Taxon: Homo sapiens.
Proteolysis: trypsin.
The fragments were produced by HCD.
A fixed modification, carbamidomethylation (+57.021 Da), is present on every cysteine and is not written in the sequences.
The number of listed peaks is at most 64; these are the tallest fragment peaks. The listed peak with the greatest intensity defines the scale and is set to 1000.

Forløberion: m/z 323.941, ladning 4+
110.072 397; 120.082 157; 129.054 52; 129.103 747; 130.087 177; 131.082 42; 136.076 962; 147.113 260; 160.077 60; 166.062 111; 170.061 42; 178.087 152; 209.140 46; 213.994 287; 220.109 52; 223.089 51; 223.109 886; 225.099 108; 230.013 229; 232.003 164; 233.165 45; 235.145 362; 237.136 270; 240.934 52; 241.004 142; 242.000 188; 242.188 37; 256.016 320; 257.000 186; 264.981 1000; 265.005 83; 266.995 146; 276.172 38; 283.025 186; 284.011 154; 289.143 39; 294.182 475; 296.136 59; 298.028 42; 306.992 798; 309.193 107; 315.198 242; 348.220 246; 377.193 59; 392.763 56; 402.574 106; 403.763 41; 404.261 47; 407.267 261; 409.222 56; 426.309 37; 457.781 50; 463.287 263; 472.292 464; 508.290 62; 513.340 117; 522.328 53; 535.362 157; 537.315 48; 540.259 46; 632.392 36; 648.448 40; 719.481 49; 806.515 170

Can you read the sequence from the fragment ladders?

The precursor, m/z 323.941 with charge state 4+, has neutral mass 1291.735 Da.

Starting from water plus a proton (19.018), the y series reads from the C-terminus:
y1 147.113: +128.095 = K
y2 294.182: +147.069 = F
y3 407.267: +113.085 = L/I
y4 535.362: +128.095 = K
y5 648.448: +113.086 = L/I
y6 719.481: +71.033 = A
y7 806.515: +87.034 = S
Last y -> MH+ (whole peptide): 486.23 = a gap that this step does not resolve

The steps fix [gap 486.23]SALKLFK, where a mass stands for residues that they leave open. L = Leu or Ile.

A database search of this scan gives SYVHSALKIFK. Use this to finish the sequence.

Gap 486.23 -> SYVH (486.223)
Its calculated mass is 1291.729 Da, and the precursor gives 1291.735.

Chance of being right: 99%
Fragment matches: 136.076 Imm-Y; 223.109 a2; 129.103 y1-H2O; 294.182 y2; 472.292 y8++; 110.072 Imm-H; 237.136 int(VH); 463.287 y8-H2O++; 407.267 y3; 147.113 y1; 348.220 y9+++; 315.198 y8+++; 130.087 y1-NH3; 806.515 y7; 535.362 y4; 120.082 Imm-F; 225.099 int(HS); 402.574 y10+++; 296.136 int(HSA); 409.222 int(HSAL); 719.481 y6; 209.140 int(VH-CO); 403.763 y7++; 648.448 y5; 276.172 y2-H2O; 242.188 int(LK); 426.309 int(ALKI)